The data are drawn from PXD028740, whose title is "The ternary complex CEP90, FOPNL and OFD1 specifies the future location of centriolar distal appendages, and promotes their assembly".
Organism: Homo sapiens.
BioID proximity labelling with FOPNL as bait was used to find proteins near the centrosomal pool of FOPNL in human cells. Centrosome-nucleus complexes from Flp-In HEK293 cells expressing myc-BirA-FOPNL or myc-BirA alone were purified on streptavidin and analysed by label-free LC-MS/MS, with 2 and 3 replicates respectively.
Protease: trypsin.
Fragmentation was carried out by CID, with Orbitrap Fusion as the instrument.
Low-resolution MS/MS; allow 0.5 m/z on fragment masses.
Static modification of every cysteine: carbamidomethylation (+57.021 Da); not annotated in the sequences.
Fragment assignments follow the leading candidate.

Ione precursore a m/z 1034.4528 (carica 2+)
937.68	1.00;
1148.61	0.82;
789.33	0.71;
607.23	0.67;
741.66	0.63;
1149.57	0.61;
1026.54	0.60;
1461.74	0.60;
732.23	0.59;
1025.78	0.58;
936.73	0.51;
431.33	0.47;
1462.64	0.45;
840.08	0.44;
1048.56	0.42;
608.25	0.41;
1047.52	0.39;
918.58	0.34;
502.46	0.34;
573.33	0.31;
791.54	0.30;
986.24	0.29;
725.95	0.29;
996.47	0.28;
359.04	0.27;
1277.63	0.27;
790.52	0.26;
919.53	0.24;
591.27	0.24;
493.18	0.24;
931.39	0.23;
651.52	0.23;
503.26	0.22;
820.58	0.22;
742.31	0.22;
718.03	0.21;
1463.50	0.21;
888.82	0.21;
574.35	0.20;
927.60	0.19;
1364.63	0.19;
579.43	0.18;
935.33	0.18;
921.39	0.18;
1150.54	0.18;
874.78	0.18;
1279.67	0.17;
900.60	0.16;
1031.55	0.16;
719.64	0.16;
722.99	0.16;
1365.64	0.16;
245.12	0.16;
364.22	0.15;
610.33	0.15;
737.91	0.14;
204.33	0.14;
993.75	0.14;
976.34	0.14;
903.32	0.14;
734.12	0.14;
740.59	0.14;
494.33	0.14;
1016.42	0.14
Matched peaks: y12+ (1148.61), y9+ (789.33), b5+ (607.23), y12+ 13C (1149.57), y15+ (1461.74), p-H2O++ (1025.78), y5+ (431.33), y15+ 13C (1462.64), y11+ (1047.52), y10+ (918.58), y6+ (502.46), y7+ (573.33), b7+ (791.54), y13+ (1277.63), y9+ 13C (790.52), y10+ 13C (919.53), b4+ (493.18), y14+ (1364.63), a5+ (579.43), b11+ (1279.67), y10-H2O+ (900.60), y14+ 13C (1365.64), b3+ (364.22), y2+ (204.33), b8-NH3+ (903.32)
ID: FTDENPSETEESEAAGGIGK 99%
Formula: C85H130N22O38
Share of listed intensity explained: 46%
Bond coverage: 13 of 19
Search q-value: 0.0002
Taxon: Homo sapiens
Specificity: one end was not made by the enzyme
Stretches of unproven order: F1-D3, S12-E13, G16-I18, G19-K20